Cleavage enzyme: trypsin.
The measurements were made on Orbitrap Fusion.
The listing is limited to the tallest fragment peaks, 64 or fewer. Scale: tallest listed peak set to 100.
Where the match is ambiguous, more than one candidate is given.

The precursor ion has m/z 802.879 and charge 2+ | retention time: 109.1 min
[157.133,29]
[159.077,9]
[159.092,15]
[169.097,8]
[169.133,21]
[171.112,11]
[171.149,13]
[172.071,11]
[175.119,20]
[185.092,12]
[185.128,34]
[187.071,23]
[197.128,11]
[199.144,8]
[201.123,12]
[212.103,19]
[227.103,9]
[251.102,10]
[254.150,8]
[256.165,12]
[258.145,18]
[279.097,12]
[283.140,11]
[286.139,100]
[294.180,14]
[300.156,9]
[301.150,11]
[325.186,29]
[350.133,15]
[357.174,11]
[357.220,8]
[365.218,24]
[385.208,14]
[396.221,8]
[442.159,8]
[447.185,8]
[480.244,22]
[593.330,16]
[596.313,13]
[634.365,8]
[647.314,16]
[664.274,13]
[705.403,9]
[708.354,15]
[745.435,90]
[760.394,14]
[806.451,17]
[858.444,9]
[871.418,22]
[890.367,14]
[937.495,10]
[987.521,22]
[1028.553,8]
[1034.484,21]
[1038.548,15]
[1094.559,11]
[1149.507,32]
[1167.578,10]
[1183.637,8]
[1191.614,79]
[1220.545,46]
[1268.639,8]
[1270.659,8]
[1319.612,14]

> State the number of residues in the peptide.
Length: 14 residues.

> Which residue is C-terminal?
Lysine (K)

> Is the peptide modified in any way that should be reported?
The answer is no.

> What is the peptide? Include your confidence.
ADVVADYYDLDAFK, probability 99%

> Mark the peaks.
{"a_2": 159.077, "b_2": 187.071, "a_3": 258.145, "b_3": 286.139, "y_2": 294.180, "internal LDA": 300.156, "internal ADY": 350.133, "y_3": 365.218, "b_4": 385.208, "internal DYY": 442.159, "y_4": 480.244, "y_5": 593.330, "y_6": 708.354, "y_7": 871.418, "y_8": 1034.484, "y_9": 1149.507, "y_10": 1220.545, "y_11": 1319.612}

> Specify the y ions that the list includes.
y2, y3, y4, y5, y6, y7, y8, y9, y10 and y11.

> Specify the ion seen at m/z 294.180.
The ion observed at m/z 294.180 is y_2. It represents the last 2 residues (FK), charge 1+.

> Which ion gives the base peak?
The signal at m/z 286.139 is annotated b_3: the first 3 residues (ADV), charge 1+.

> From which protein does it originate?
Ornithine cyclodeaminase/mu-crystallin family protein (SPO3821, Q5LLV0, Ruegeria pomeroyi), residues 258 to 271.